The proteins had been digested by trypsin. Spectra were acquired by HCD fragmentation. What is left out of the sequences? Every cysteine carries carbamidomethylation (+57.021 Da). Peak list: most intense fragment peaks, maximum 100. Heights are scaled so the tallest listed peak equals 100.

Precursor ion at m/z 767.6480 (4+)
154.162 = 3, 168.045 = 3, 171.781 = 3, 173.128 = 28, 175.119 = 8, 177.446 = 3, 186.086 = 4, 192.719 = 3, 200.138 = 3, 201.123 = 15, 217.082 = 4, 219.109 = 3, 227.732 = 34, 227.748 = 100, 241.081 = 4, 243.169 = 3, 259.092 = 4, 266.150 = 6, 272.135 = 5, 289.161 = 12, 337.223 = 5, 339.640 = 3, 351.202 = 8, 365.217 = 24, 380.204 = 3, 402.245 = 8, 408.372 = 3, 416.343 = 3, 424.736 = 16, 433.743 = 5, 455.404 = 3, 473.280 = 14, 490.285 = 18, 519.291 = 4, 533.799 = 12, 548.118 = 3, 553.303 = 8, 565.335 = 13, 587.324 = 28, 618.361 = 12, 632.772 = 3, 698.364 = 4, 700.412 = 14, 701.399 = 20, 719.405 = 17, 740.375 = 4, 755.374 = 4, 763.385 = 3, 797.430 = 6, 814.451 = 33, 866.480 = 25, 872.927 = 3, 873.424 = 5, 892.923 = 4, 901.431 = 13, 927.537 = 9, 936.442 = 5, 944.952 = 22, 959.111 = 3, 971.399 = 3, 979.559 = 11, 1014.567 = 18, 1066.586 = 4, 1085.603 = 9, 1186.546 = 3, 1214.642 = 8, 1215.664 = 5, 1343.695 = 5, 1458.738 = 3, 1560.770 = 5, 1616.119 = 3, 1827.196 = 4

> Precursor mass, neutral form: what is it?
Subtract 1.00728 from the m/z and multiply the result by 4: 3066.563 Da.

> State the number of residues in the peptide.
It contains 30 residues.

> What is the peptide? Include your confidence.
TVPPAVPGVTFLSGGQSEEEASLNLNAINR
Estimated confidence: 99%
Next best: n/a

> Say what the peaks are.
- a2, 173.128
- y1, 175.119
- int GQ, 186.086
- b2, 201.123
- int SE, 217.082
- int EE-18, 241.081
- int EE, 259.092
- int PPA, 266.150
- y2-17, 272.135
- y2, 289.161
- int VPPA, 365.217
- y3, 402.245
- y4, 473.280
- int PPAVPG, 519.291
- b6, 565.335
- y5, 587.324
- y6, 700.412
- b8-18, 701.399
- b8, 719.405
- prec-17^4, 763.385
- y7-17, 797.430
- y7, 814.451
- y16^2, 872.927
- y16^2 isotope, 873.424
- y17-17^2, 892.923
- y17^2, 901.431
- y8, 927.537
- y18-17^2, 936.442
- y18^2, 944.952
- y9, 1014.567
- b11, 1066.586
- y10, 1085.603
- y11, 1214.642
- y12, 1343.695

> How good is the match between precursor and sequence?
By calculation the m/z is 767.6478, which means an error of +0.2 ppm.